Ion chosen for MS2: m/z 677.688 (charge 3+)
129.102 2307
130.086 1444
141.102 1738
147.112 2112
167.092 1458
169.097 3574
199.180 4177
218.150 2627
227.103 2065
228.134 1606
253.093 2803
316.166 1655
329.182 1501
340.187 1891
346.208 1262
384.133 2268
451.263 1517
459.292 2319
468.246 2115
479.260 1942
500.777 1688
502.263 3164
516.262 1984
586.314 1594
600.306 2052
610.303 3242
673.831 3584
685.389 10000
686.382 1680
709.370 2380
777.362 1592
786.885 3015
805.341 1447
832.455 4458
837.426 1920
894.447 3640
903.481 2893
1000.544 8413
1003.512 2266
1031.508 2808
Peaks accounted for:
| m/z | ion |
|---|---|
| 129.102 | y(1)-H2O+ |
| 130.086 | y(1)-NH3+ |
| 141.102 | internal PA-CO |
| 147.112 | y(1)+ |
| 169.097 | internal PA |
| 199.180 | a(2)+ |
| 218.150 | y(2)+ |
| 227.103 | internal PE |
| 228.134 | internal VQ |
| 253.093 | internal DH |
| 316.166 | internal PAF |
| 329.182 | y(3)-NH3+ |
| 340.187 | internal PEL |
| 346.208 | y(3)+ |
| 384.133 | internal DHM |
| 451.263 | a(4)+ |
| 459.292 | y(4)+ |
| 468.246 | internal PELQ |
| 479.260 | b(4)+ |
| 500.777 | y(9)++ |
| 516.262 | b(9)++ |
| 600.306 | b(11)++ |
| 610.303 | b(5)+ |
| 673.831 | b(12)++ |
| 685.389 | y(6)+ |
| 709.370 | b(6)+ |
| 786.885 | b(14)++ |
| 832.455 | y(7)+ |
| 837.426 | b(7)+ |
| 894.447 | b(8)+ |
| 1000.544 | y(9)+ |
| 1003.512 | a(9)+ |
| 1031.508 | b(9)+ |
Proposed sequence: LIDHMVQGHPAFPELQAK
Probability: 99%
Modified residues: none; Chemical formula: C92H143N25O25S; Monoisotopic mass: 2030.0408 Da; Share of listed intensity explained: 87%; Order not fixed by the main ion series: L1-H4, P10-A11, P13-E14

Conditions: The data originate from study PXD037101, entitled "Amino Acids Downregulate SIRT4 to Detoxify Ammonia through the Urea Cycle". Organism of origin: Mus musculus. Experimental condition: material: liver; extract: carbamyl-lysine peptide immunoenrichment. The enzyme used for digestion was trypsin. Data were collected with HCD fragmentation on Orbitrap Fusion Lumos.